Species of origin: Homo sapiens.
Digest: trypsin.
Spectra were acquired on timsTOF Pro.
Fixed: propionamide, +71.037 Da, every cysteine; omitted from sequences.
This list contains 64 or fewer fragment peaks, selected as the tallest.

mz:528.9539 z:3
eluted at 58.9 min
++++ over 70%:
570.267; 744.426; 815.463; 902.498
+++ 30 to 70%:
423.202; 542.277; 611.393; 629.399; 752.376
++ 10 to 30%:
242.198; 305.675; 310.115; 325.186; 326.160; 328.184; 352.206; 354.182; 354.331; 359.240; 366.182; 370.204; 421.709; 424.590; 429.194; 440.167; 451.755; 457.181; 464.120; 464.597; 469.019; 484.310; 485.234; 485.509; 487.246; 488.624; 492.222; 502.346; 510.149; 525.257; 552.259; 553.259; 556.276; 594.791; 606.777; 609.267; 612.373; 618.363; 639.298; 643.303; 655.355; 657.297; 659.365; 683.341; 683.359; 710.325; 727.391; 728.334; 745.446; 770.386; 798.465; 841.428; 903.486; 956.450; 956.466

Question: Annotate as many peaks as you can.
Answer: y5 (629.399), y6 (744.426), y7 (815.463), y8 (902.498), y8 2+ (451.755), b3 (366.182), b4 (423.202), b5 (570.267), b6 (683.359), b7 (770.386), b8 (841.428), b9 (956.450), b11 2+ (606.777), y4-NH3 (484.310), y5-NH3 (612.373), y6-NH3 (727.391), b5-H2O (552.259), b7-H2O (752.376), a5 (542.277), a6 (655.355), int(N[Deamidated]HG) (310.115), int(DQQL) (485.234)

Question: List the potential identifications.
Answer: IN[Deamidated]HGFLSADQQLIK (95%)

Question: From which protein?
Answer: Collagen alpha-1(XXV) chain (COL25A1, Q9BXS0), residues 170 to 183.

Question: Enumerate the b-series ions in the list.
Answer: b3, b4, b5, b6, b7, b8, b9 and b11.

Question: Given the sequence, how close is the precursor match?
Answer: Against the calculated m/z of 528.9509, the error is +5.7 ppm.

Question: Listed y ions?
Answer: y5, y6, y7 and y8.